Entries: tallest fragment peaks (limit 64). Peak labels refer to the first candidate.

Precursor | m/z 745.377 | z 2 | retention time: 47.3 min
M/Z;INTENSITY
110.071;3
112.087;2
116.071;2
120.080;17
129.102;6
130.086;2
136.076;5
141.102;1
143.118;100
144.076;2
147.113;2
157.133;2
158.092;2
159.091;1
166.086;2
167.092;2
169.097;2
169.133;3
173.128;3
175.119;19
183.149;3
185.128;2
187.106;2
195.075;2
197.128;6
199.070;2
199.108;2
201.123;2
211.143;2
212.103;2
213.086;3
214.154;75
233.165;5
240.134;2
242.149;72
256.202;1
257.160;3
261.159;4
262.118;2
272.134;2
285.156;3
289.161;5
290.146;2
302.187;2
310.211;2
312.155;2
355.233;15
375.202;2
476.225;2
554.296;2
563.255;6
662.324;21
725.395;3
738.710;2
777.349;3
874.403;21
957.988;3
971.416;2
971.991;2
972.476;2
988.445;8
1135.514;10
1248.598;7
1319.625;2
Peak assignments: imm. R-NH3 = 112.087 | imm. F = 120.080 | a1 = 143.118 | internal AL-CO = 157.133 | y1-NH3 = 158.092 | imm. W = 159.091 | internal VS-H2O = 169.097 | y1 = 175.119 | internal AL = 185.128 | internal VS = 187.106 | internal NP = 212.103 | internal PD = 213.086 | a2 = 214.154 | internal LF-CO = 233.165 | b2 = 242.149 | internal LF = 261.159 | internal FN = 262.118 | y2-H2O = 272.134 | y2 = 290.146 | internal PDV = 312.155 | b3 = 355.233 | internal LFN = 375.202 | y3 = 476.225 | y4 = 563.255 | y5 = 662.324 | y6 = 777.349 | y7 = 874.403 | y8-NH3 = 971.416 | y8 = 988.445 | y9 = 1135.514 | y10 = 1248.598 | y11 = 1319.625
Likeliest peptide: (cam)-LALFNPDVSWDR
Reliability: 90%
Chemical formula: C68H100N18O20
Calculated monoisotopic mass: 1488.7361 Da
Share of listed intensity explained: 84%
Bonds covered: 11 of 11
Observed mass: 1488.739 Da

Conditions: Digestion protease: trypsin. These are HCD spectra.